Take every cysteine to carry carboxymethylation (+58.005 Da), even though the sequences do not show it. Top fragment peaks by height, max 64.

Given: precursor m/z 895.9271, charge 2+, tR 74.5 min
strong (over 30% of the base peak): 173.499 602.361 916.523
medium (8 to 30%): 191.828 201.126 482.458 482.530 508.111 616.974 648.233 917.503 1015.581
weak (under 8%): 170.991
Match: DICEEQVNSLPGSITK, 0.60
Precursor neutral mass: 1789.840 Da
Peaks accounted for:
y6: 602.36
y9: 916.52
y10: 1015.58
a2: 201.13

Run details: The protein sample was treated with trypsin for digestion. Instrument: Orbitrap Fusion.